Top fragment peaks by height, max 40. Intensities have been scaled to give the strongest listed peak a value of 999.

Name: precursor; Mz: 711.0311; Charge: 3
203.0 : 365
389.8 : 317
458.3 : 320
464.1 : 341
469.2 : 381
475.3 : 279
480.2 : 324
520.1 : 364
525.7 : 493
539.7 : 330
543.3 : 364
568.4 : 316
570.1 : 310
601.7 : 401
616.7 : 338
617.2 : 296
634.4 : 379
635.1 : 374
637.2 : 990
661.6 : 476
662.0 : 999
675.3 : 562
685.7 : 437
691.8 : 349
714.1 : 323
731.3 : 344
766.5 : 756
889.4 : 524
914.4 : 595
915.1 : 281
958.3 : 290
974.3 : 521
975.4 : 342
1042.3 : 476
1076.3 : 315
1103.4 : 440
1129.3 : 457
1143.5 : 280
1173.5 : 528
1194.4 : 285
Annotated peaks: y(8) = 914.4; y(9) +Q = 1042.3; y(10) +S = 1129.3; y(12) 2+ +QI = 685.7; b(4) = 480.2; b(8) = 889.4
Peptide call: TQHISPPQISQPQTSQPEK
Posterior probability: 0.90
Competing matches: none
PTMs: none
Molecular formula: C91H147N27O32
Theoretical neutral mass: 2130.0705 Da
Precursor mass error: +0.4 ppm
Explained intensity: 17%
Bond coverage: 6 of 18
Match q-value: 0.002
Protein match: Serine/threonine protein kinase (Tery_4351, Q10WN1)
Stretches of unproven order: T1-I4, S5-P7, P12-K19

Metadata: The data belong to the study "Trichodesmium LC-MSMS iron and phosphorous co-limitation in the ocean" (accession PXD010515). The sample was obtained from Trichodesmium erythraeum IMS101. The sample: strain: IMS101. The proteins were cleaved with trypsin. The instrument in this experiment was Orbitrap Fusion. Fragments were measured at unit resolution, so match them within 0.5 m/z.